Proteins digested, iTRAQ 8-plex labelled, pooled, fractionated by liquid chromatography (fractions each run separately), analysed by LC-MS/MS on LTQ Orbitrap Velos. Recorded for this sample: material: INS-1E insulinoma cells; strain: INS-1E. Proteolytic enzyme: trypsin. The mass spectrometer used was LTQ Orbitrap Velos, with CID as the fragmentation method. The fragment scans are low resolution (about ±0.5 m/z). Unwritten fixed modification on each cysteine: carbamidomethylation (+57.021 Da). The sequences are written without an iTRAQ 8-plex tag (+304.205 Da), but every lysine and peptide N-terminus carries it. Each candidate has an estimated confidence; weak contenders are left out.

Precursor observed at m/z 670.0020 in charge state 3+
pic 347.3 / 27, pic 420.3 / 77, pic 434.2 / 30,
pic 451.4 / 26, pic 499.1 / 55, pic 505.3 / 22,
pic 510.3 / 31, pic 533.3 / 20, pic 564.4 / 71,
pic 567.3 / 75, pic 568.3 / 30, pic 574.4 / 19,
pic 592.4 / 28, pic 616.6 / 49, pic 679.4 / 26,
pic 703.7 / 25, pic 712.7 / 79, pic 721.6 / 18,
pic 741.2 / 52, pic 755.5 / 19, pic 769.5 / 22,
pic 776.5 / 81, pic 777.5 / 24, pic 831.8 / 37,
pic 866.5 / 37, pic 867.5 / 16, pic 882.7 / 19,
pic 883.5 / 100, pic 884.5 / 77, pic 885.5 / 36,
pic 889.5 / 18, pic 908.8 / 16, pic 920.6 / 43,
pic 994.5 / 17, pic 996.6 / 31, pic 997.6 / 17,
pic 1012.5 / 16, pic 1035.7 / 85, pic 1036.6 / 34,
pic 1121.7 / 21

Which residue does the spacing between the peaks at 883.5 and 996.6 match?
A gap of 113.1 fits leucine or isoleucine (L/I), residue mass 113.1.

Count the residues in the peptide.
15 amino acid residues.

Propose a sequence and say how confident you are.
EASYQLQDTTGYTAR [near certain]

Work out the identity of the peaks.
{"b5": 883.5, "y5": 567.3, "a3": 564.4, "b12^2": 831.8, "b6": 996.6, "y4": 510.3, "y5 isotope": 568.3, "b3": 592.4, "y3": 347.3, "y7": 769.5, "b2": 505.3, "b3-18": 574.4, "b4": 755.5, "b10^2": 721.6, "b6 isotope": 997.6, "y9-18": 994.5, "y9": 1012.5, "b14-18^2": 908.8}

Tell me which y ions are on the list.
y3, y4, y5, y7 and y9.

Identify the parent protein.
IQ motif and Sec7 domain ArfGEF 2 (Iqsec2, A0A8I6GKX8, Rattus norvegicus), residues 136 to 150.